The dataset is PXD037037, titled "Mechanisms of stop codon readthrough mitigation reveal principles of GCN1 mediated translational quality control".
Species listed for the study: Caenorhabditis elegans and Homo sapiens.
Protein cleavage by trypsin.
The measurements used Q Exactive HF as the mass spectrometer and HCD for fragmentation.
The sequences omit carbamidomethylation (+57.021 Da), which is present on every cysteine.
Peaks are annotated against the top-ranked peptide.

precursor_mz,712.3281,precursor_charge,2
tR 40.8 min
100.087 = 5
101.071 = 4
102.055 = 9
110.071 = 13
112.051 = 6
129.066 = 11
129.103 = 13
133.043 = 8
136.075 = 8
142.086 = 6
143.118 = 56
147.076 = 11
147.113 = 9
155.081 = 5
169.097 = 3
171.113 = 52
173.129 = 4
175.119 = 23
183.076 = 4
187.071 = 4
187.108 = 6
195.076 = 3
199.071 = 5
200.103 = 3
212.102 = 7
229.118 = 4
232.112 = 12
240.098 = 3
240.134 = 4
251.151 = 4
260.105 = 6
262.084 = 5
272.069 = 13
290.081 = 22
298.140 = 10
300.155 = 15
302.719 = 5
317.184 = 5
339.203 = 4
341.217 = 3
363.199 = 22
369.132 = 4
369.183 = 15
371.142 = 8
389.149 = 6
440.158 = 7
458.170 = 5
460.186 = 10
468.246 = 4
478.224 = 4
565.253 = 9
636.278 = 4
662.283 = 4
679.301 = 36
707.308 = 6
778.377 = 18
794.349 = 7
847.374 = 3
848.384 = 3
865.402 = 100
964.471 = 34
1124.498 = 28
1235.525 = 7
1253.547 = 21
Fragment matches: y1 +R 175.119 | y3 +ST 363.199 | y4 +D 478.224 | y5 +S 565.253 | y6 +N 679.301 | y7 +V 778.377 | y8 +S 865.402 | y9 +V 964.471 | y10 +C 1124.498 | y11 +E 1253.547 | b2 +AV 171.113 | b3 +E 300.155 | b4 +C 460.186 | y11-H2O 1235.525 | a2 143.118 | int VS-H2O 169.097 | int VS 187.108 | int VE 229.118 | int CV-CO 232.112 | int CV 260.105 | int EC-CO 262.084 | int EC-H2O 272.069 | int EC 290.081 | int VEC-H2O 371.142 | int VEC 389.149 | immonium E 102.055 | immonium C(cam) 133.043
Putative peptide: AVECVSVNSDSTR
Match probability: 99%
Modified residues: only the fixed ones | Elemental formula: C55H94N18O24S | Calculated monoisotopic mass: 1422.6409 Da | Mass error: +0.5 ppm | Explained intensity: 71% | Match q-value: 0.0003 | Species: Caenorhabditis elegans | Precursor neutral mass: 1422.642 Da | Order taken from the database: A1-V2, S11-T12